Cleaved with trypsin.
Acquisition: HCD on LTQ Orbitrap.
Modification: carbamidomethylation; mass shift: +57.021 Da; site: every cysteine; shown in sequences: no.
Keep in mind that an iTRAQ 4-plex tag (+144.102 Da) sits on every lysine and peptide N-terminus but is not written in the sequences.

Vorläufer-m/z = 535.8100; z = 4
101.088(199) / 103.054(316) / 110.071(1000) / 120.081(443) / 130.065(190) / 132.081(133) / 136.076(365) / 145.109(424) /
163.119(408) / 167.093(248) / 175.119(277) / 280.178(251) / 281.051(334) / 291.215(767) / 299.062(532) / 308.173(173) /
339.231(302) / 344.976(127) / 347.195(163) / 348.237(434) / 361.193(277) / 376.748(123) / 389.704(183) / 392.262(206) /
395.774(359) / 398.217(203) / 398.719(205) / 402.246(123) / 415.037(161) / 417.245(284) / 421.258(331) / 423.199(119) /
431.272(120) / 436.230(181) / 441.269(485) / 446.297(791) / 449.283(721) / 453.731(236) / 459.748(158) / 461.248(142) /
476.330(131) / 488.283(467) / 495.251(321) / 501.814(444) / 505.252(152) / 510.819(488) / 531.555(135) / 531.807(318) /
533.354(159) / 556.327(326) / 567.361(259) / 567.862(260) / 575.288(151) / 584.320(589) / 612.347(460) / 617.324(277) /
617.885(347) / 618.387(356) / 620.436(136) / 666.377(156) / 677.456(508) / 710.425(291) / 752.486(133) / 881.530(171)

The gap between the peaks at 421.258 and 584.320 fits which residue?
Observed difference: 163.062. Matching residue: tyrosine (Y). Residue mass: 163.063.

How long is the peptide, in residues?
The peptide is 15 residues long.

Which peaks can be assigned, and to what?
y1 +K 291.215, y3 +GK 620.436, y4 +G 677.456, y4++ 339.231, y5++ +L 395.774, y6++ +T 446.297, y7++ +E 510.819, y8++ +L 567.361, y9++ +T 617.885, y11++ +GQ 710.425, b1 +Y 308.173, b2 +L 421.258, b3 +Y 584.320, b4++ +H 361.193, b5++ +G 389.704, b6++ +Q 453.731, y7-H2O++ 501.814, b7-H2O++ 495.251, a1 280.178, a3 556.327, precursor-NH3++++ 531.555, imm H 110.071, imm Y 136.076, tag ion 145.109, precursor-NH3++++ isotope 531.807, y8++ isotope 567.862, y9++ isotope 618.387

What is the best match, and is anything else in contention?
YLYHGQTLETLGGKK, firm, 99%

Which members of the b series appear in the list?
b1, b2, b3, b4, b5 and b6.

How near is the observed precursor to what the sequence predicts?
Using the theoretical m/z of 535.8086, one obtains an error of +2.6 ppm.

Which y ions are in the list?
y1, y3, y4, y5, y6, y7, y8, y9 and y11.

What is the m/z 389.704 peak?
m/z 389.704 is due to b5++, that is, the first 5 residues (YLYHG), charge 2+.